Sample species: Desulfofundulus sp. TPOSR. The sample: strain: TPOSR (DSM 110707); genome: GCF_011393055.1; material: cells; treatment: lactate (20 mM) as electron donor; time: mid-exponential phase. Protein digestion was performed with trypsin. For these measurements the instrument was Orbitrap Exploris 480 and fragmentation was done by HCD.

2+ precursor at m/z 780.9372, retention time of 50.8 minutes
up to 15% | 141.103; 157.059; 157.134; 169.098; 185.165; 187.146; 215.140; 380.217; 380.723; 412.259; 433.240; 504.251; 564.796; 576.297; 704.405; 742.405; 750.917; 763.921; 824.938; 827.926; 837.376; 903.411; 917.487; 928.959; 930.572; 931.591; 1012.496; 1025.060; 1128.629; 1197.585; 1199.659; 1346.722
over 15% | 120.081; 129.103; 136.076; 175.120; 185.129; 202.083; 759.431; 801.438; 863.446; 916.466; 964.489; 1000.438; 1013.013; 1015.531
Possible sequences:
#1 TLFALVDGVVSFHR (confident)
Mods: none
Theoretical neutral mass: 1559.8460 Da
Mass error: +8.9 ppm
Bond coverage: 7 of 13
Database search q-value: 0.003
Protein: Large ribosomal subunit protein bL27 (rpmA, A0A1M6FIC6)
Residues: 58-71
Observed mass: 1559.860 Da
Fragment matches: 120.08 [immonium F]; 175.12 [y1]; 187.15 [a2]; 215.14 [b2]; 433.24 [b4]; 742.41 [b7-18]; 801.44 [y7]; 916.47 [y8]; 1015.53 [y9]; 1128.63 [y10]; 1199.66 [y11]; 1346.72 [y12]